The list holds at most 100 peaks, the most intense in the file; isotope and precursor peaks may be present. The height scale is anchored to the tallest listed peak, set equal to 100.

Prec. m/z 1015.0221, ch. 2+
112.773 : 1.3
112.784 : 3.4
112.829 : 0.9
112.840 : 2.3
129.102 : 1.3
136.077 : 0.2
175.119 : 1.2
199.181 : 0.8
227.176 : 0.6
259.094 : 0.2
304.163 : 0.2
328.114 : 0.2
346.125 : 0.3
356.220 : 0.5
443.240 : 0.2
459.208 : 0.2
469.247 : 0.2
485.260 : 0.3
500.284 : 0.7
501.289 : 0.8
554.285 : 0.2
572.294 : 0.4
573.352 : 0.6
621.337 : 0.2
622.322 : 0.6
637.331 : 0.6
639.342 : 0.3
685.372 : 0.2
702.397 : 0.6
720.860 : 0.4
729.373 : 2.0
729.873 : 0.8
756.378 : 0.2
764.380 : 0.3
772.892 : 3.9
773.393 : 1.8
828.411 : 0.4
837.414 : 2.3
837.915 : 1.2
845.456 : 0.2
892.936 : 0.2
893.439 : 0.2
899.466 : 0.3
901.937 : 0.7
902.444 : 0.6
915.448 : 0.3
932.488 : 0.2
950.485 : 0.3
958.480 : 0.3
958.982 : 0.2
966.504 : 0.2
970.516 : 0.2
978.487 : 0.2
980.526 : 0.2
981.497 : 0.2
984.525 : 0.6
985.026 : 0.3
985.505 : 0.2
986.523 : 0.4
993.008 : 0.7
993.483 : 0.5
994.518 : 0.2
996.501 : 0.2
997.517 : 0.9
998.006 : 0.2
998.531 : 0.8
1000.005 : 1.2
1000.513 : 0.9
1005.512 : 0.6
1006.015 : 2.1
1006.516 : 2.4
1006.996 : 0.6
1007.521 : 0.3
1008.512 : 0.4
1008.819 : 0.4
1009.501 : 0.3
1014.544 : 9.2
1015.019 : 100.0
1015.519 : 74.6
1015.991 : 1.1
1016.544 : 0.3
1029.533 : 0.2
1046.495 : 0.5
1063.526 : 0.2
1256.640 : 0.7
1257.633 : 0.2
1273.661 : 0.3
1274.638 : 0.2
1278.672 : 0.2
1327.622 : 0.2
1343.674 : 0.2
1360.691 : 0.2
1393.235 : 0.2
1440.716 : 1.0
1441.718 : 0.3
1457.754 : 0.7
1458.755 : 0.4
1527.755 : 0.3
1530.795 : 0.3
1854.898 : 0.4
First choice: LIEESPSPIMTEELRER - confident
Mods: none; Molecular formula: C86H145N23O31S; Theoretical neutral mass: 2028.0198 Da; Precursor error: +4.9 ppm; Matched intensity: 85%; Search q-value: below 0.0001; Organism: Methanococcus maripaludis
Explained peaks: y1 at 175.12, y2 at 304.16, y4 at 573.35, y5 at 702.40, y7 at 932.49, y8 at 1063.53, y10 at 1273.66, y10²⁺ at 637.33, y11 at 1360.69, y12 at 1457.75, y12²⁺ at 729.37, y13²⁺ at 772.89, y14²⁺ at 837.41, y15²⁺ at 901.94, y16²⁺ at 958.48, b2 at 227.18, b3 at 356.22, b4 at 485.26, b5 at 572.29, b7 at 756.38, b9 at 966.50, b16 at 1854.90, y3-NH3 at 443.24, y5-NH3 at 685.37, y7-NH3 at 915.45, y8-NH3 at 1046.50, y10-NH3 at 1256.64, y11-NH3 at 1343.67, y12-NH3 at 1440.72, y12-NH3²⁺ at 720.86, y13-NH3 at 1527.76, y13-NH3²⁺ at 764.38, y14-H2O²⁺ at 828.41, y15-H2O²⁺ at 892.94, y15-NH3²⁺ at 893.44, b5-H2O at 554.29, a2 at 199.18, p-H2O²⁺ at 1006.02, p²⁺ at 1015.02, EE internal at 259.09, EES-H2O internal at 328.11, EES internal at 346.13, IEES internal at 459.21, y12²⁺ iso1 at 729.87, y13²⁺ iso1 at 773.39, y14²⁺ iso1 at 837.92, y15²⁺ iso1 at 902.44, y16²⁺ iso1 at 958.98, p-H2O²⁺ iso1 at 1006.52, p²⁺ iso1 at 1015.52, y10-NH3 iso1 at 1257.63, y12-NH3 iso1 at 1441.72, y12 iso1 at 1458.76

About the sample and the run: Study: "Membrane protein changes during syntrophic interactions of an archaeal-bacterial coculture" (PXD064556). Species in the dataset: Nitratidesulfovibrio vulgaris str. Hildenborough and Methanococcus maripaludis S2. Stationary-phase cells pelleted, washed, sonicated in Tris; 100 µg protein reduced, alkylated and trypsin-digested by protein aggregation capture; peptides analysed by EASY nanoLC1000 with Orbitrap Exploris 480 MS/MS, label-free. Sample conditions: treatment: monoculture; material: whole cells; medium: CCMA medium, anaerobic, 37 °C; time: stationary phase. Proteolysis was carried out with trypsin. MS2 spectra: HCD, acquired on Orbitrap Exploris 480.